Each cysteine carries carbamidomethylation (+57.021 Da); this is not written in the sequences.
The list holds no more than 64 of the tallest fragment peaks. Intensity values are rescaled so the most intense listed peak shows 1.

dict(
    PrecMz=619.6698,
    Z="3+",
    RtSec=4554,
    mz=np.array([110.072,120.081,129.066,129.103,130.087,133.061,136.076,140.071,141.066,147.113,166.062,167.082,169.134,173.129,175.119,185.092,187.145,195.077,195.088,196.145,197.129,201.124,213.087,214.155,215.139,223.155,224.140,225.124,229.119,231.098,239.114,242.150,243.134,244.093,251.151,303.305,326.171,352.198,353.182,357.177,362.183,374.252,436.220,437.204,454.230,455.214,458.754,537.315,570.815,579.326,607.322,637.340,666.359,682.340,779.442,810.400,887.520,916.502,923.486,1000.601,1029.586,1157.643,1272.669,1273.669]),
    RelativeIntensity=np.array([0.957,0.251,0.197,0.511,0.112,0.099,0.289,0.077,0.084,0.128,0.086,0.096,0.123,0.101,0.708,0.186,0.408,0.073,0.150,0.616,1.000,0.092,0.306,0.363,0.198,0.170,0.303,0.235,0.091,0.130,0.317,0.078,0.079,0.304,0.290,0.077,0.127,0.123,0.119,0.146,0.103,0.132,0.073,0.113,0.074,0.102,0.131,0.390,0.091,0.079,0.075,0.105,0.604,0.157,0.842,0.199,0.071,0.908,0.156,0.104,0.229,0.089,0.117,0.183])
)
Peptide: QLETIDQLHLEYAKR
Chance of being right: 0.99
Next best: n/a
PTMs: none
Chemical formula: C82H133N23O26
Calculated monoisotopic mass: 1855.9792 Da
Mass error: +4.5 ppm
Matched intensity: 72%
Bonds covered: 10 of 14
Observed mass: 1855.988 Da
Stretches of unproven order: Q1-L2, E3-I5, A13-K14
Peak annotations:
* 197.129 = internal-TI-H2O
* 110.072 = Imm-H
* 916.502 = y7
* 779.442 = y6
* 175.119 = y1
* 666.359 = y5
* 187.145 = internal-TI-CO
* 537.315 = y4
* 214.155 = a2
* 213.087 = internal-ET-H2O
* 244.093 = internal-DQ
* 224.140 = b2-H2O
* 251.151 = internal-LH
* 136.076 = Imm-Y
* 225.124 = b2-NH3
* 1029.586 = y8
* 810.400 = b7-H2O
* 215.139 = internal-TI
* 1273.669 = y10 13C
* 223.155 = internal-LH-CO
* 682.340 = b6-H2O
* 923.486 = b8-H2O
* 357.177 = internal-IDQ
* 374.252 = y3
* 458.754 = y7 2+
* 231.098 = internal-ET
* 353.182 = b3-H2O
* 1272.669 = y10
* 455.214 = b4-NH3
* 201.124 = internal-ID-CO
* 229.119 = internal-ID
* 570.815 = y9-NH3 2+
* 1157.643 = y9
* 579.326 = y9 2+
* 243.134 = internal-LE
* 242.150 = b2
* 454.230 = b4-H2O

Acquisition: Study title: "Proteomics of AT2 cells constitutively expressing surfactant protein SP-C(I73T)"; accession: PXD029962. This sample is of Mus musculus origin. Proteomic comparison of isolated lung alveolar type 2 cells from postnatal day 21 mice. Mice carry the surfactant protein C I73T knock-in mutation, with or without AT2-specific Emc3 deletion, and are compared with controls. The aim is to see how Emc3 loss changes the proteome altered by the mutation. AT2 cells isolated, proteins extracted by MPLEx, reduced, alkylated, trypsin digested, C18 desalted; nanoLC (70 cm C18) on Q Exactive HF-X, data-dependent HCD, label-free. Sample details: strain: C57BL/6J; material: isolated lung alveolar type 2 cells; genotype: wild type (WT/CreERT). Enzyme used for proteolysis: trypsin. Dissociation method: HCD.